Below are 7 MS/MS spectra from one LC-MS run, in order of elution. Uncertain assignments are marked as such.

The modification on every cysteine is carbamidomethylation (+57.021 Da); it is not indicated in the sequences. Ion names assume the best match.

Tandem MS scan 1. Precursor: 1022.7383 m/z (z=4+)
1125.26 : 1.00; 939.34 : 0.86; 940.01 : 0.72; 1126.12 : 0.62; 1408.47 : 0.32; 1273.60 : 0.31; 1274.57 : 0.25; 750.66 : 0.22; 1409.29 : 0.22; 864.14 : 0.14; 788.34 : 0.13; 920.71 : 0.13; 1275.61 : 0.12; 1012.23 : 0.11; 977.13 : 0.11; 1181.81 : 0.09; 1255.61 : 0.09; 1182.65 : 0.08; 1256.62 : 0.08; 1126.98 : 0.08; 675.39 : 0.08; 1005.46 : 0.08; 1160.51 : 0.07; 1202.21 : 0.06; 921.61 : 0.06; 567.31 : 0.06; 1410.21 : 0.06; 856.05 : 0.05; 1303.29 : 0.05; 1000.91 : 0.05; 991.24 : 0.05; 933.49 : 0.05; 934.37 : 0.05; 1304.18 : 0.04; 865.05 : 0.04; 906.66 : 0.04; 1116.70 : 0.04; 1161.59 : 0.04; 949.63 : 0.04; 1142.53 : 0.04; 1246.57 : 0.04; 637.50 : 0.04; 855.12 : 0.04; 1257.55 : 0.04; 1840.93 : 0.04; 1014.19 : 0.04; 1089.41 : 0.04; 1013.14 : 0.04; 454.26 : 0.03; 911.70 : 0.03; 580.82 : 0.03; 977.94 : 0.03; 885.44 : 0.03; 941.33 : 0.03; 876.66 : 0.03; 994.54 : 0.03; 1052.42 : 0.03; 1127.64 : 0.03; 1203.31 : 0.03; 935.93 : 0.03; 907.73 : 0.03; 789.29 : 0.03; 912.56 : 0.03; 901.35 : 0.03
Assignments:
454.26 y7(2+)
994.54 y8 +S
1012.23 y18(2+)
1125.26 y20(2+) +PE
750.66 y20(3+)
1181.81 y21(2+) +L
788.34 y21(3+)
1303.29 y23(2+) +NE
1408.47 y25(2+) +PL
939.34 y25(3+)
977.13 y26(3+) +I
1089.41 b9
1160.51 b10 +A
580.82 b10(2+)
1273.60 b11 +I
637.50 b11(2+)
864.14 b15(2+)
920.71 b16(2+) +L
1142.53 b10-H2O
1255.61 b11-H2O
1161.59 b10 M+1
1274.57 b11 M+1
Assignment: EDKLPYEDVAIPLNELPEPEQDNGGTTESVKEQEM[+15.9949]K
Conf.: fairly confident, 90%
Other contenders: nothing close

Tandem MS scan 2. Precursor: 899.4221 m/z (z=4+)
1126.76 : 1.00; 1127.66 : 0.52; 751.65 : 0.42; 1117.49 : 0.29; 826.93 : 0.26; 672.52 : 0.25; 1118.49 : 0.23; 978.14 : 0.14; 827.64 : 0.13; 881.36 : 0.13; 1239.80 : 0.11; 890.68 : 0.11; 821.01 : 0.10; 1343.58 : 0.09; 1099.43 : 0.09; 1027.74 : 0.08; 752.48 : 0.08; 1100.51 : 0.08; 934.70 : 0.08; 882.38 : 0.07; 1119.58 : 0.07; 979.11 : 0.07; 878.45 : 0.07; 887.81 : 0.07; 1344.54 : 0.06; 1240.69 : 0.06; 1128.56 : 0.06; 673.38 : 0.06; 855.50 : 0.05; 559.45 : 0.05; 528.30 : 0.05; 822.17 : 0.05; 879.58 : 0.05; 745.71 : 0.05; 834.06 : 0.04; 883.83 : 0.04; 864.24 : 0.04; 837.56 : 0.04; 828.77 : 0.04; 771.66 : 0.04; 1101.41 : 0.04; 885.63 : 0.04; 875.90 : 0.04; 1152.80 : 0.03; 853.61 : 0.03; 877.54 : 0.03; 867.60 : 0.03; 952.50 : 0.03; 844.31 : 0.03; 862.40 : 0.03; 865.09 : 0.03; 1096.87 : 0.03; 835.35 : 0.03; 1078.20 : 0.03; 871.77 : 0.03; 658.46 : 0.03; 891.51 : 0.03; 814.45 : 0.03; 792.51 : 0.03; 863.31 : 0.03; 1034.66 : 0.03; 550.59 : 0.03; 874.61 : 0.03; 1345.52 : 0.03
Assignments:
934.70 y17(2+)
978.14 y18(2+) +S
1027.74 y19(2+) +V
1078.20 y20(2+) +T
1126.76 y21(2+) +P
751.65 y21(3+)
1239.80 y23(2+) +PE
826.93 y23(3+)
1117.49 b9
1343.58 b11 +PE
672.52 b11(2+)
881.36 b7-H2O
952.50 b8-H2O
1099.43 b9-H2O
821.01 b14(2+) or y23-H2O(3+)
882.38 b7-H2O M+1
1118.49 b9 M+1
1344.54 b11 M+1
Assignment: EFLGHWEAM[+15.9949]PEPTVSPVNASDIHWSSSSLPDR
Conf.: fairly confident, 90%
Other contenders: nothing close

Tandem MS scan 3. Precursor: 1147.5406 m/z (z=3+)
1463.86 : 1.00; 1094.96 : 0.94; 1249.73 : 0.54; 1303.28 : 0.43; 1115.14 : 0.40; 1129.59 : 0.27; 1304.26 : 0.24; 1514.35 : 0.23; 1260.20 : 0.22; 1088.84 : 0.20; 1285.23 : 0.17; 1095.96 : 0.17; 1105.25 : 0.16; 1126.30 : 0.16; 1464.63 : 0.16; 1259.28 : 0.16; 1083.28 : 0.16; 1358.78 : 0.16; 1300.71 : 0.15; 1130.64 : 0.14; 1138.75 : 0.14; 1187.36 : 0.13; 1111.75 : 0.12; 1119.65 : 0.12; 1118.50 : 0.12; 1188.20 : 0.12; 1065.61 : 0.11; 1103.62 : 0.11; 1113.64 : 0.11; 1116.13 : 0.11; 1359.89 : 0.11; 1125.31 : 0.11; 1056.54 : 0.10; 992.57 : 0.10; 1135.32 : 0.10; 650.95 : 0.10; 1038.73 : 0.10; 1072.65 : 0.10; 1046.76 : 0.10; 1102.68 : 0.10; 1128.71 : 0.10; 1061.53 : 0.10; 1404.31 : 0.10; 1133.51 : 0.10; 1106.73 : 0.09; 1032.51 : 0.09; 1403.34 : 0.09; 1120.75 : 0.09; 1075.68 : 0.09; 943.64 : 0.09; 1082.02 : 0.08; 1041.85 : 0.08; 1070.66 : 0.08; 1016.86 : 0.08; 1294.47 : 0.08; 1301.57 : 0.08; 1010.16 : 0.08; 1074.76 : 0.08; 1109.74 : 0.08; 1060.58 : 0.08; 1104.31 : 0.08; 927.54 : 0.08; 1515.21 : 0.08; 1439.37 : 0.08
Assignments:
1061.53 y9
1300.71 y12 +PAA
650.95 y12(2+)
927.54 y18(2+)
1249.73 y24(2+)
1285.23 y25(2+) +A
1358.78 y26(2+) +F
1463.86 y28(2+) +PI
1514.35 y29(2+) +T
1010.16 y29(3+)
1094.96 y32(3+) +PSA
943.64 b10
1119.65 b23(2+)
1301.57 y12 M+1
Assignment: SAPSATPIFAPGENCSPAWGAAPAAYDAADTHLR
Conf.: tentative, 60%
Other contenders: anything else (tentative, 40%)

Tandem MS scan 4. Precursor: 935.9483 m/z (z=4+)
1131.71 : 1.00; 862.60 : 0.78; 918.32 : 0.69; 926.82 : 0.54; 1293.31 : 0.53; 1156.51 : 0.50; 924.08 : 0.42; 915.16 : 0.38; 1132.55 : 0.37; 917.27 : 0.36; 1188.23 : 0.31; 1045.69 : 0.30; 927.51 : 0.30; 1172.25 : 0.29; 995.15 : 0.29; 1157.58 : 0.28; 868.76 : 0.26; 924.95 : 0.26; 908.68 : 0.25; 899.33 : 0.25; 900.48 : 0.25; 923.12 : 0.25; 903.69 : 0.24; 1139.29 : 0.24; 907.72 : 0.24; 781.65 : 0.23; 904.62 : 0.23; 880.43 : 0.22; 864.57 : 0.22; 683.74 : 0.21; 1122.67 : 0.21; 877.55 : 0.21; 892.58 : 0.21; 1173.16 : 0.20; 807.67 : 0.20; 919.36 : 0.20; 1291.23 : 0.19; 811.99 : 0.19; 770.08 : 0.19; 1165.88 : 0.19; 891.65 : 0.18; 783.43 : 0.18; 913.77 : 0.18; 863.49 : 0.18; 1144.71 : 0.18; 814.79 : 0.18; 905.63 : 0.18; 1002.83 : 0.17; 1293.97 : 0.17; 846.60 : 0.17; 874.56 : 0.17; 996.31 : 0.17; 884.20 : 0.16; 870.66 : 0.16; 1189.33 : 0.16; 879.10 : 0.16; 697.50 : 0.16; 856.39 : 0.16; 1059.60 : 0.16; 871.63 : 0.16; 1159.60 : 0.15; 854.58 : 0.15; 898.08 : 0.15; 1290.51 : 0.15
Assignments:
995.15 y16(2+)
1045.69 y17(2+) +T
1131.71 y19(2+) +GD
1188.23 y20(2+) +L
1293.31 y22(2+) +PL
862.60 y22(3+)
899.33 b8
1156.51 b10 +QE
1290.51 b23(2+)
1157.58 b10 M+1
Assignment: [+42.0106]-AGLRNESEQEPLLGDTPGSREWDILETEEHYK
Conf.: fairly confident, 90%
Other contenders: nothing close

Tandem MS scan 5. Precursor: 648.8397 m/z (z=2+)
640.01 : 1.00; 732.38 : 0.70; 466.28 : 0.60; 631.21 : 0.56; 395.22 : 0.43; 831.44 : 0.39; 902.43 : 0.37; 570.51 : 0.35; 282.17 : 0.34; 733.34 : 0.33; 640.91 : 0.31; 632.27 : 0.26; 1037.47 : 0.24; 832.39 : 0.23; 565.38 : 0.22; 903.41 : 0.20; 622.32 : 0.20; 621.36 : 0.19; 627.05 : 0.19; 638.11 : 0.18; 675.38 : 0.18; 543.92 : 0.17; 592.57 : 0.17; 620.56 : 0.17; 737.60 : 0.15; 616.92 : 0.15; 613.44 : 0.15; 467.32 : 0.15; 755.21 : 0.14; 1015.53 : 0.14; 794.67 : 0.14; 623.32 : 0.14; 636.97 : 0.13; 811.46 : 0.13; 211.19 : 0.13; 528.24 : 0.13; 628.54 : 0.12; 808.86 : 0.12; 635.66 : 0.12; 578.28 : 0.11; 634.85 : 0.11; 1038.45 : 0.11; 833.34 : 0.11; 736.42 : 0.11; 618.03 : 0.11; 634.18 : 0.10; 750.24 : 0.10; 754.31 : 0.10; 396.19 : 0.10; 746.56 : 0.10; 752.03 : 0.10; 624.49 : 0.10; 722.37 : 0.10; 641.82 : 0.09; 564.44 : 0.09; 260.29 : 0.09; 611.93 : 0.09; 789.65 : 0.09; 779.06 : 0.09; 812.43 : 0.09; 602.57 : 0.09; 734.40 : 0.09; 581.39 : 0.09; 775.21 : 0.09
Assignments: nothing assigned
Assignment: no confident match

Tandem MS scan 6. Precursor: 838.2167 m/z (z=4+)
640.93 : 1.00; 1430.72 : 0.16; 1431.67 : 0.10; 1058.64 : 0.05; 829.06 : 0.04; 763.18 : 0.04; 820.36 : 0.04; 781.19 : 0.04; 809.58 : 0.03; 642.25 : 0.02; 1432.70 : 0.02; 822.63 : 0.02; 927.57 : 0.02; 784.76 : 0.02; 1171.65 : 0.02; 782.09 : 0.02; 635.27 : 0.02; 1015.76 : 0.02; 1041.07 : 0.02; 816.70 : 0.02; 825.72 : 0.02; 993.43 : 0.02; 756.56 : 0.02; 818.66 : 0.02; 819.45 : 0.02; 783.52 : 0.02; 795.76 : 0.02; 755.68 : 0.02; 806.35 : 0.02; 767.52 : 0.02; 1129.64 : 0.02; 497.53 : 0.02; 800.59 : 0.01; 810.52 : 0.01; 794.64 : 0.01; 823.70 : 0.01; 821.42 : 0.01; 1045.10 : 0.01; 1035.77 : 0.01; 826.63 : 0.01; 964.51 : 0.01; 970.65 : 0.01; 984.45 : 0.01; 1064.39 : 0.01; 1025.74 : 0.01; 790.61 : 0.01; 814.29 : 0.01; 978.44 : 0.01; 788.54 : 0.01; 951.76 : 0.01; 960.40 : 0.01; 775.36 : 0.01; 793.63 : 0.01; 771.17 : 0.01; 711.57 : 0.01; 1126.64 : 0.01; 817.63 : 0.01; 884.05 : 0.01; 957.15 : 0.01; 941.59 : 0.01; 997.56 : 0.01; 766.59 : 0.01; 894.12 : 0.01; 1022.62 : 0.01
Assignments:
640.93 y17(3+)
1430.72 b14
1431.67 b14 M+1
Assignment: DADSGVRPLPPLPDPGVRPLPPLPEELPRPR
Conf.: fairly confident, 90%
Other contenders: nothing close

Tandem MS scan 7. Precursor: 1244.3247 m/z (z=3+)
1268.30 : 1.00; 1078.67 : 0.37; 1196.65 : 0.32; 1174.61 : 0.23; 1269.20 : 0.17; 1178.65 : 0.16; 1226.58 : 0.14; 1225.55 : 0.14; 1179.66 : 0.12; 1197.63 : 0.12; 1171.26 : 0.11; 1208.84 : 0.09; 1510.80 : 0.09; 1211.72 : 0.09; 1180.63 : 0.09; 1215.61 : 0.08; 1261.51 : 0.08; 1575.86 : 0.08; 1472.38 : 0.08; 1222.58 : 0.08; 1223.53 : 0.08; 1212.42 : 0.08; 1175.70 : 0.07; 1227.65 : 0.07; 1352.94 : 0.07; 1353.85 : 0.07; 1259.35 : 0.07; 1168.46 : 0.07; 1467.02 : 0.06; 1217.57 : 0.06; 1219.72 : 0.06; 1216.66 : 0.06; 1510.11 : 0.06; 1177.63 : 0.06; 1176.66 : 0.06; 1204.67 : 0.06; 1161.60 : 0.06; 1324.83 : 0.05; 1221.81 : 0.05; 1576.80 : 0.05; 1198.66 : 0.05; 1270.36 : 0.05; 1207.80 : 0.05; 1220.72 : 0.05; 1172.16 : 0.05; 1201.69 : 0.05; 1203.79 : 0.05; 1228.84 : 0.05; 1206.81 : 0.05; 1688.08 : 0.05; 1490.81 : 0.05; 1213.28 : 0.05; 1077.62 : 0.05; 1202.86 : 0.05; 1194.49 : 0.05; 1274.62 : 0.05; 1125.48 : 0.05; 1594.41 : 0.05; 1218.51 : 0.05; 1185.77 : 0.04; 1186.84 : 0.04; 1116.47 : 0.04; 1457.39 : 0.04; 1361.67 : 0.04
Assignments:
1077.62 y9
1174.61 y10 +P
1261.51 y11 +S
1490.81 y14 +TGA
1078.67 y21(2+)
1171.26 y23(2+) +GK
1268.30 y25(2+) +PP
1215.61 y38(3+)
1196.65 b14
1575.86 b18
1178.65 b14-H2O
1226.58 b28-H2O(2+)
1175.70 y10 M+1
1197.63 b14 M+1
1576.80 b18 M+1
Assignment: SGLVGGQLSGGLGLPPGKPPSSSPLTGASPPSFLQGLCR
Conf.: fairly confident, 90%
Other contenders: nothing close

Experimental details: Mass spectrometer: Orbitrap Fusion ETD. Fragmentation method: CID. Expect fragment mass errors of up to 0.5 m/z. Origin: chemical peptide synthesis.